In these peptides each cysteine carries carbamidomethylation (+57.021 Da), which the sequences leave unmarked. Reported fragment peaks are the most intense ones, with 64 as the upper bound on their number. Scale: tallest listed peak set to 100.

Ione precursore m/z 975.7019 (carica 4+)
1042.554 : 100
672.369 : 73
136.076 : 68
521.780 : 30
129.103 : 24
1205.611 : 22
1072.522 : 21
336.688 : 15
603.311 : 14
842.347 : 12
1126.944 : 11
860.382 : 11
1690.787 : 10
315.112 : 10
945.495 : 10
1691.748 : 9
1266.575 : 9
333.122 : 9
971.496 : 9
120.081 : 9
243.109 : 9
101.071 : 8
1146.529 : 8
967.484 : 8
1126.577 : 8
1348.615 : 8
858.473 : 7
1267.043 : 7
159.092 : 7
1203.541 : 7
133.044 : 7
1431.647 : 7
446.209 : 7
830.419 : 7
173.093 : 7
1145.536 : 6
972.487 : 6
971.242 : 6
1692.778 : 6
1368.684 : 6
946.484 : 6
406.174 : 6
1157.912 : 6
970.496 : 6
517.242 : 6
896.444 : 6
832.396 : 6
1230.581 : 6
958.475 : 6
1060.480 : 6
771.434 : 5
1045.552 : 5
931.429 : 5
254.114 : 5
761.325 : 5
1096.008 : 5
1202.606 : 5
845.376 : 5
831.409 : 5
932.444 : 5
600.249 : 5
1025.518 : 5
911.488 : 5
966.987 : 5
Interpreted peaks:
672.369  y7
336.688  y7(2+)
771.434  y8 +V
858.473  y9 +S
945.495  y10 +S
1042.554  y11 +P
521.780  y11(2+)
1205.611  y12 +Y
603.311  y12(2+)
1368.684  y13 +Y
173.093  b2 +AT
333.122  b3 +C
446.209  b4 +L
517.242  b5 +A
761.325  b7 +DE
860.382  b8 +V
931.429  b9 +A
1060.480  b10 +E
1431.647  b13 +EIE
1690.787  b15 +KM
1266.575  b22(2+)
1691.748  b30(2+)
129.103  y1-H2O
1025.518  y11-NH3
315.112  b3-H2O
243.109  internal NQ
406.174  internal NQY
600.249  internal PCENV
101.071  Imm-Q
133.044  Imm-C(cam)
136.076  Imm-Y
Best candidate: ATCLADEVAEEIEKMPCENVNQYYPSSVPGSGNLK - very high
Calculated mass: 3898.7700 Da; Error: +2.2 ppm; Matched intensity: 69%; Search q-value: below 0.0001; Order not fixed by the main ion series: A1-T2, D6-E7, E11-E13, K14-M15, P16-Q22, P29-G30, S31-K35

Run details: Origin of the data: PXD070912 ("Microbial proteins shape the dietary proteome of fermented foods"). Sample conditions: material: tempeh; extract: SDS lysate, S-Trap tryptic peptides. Protease for the digest: trypsin. Fragment spectra were generated by HCD and measured on Orbitrap Exploris 480.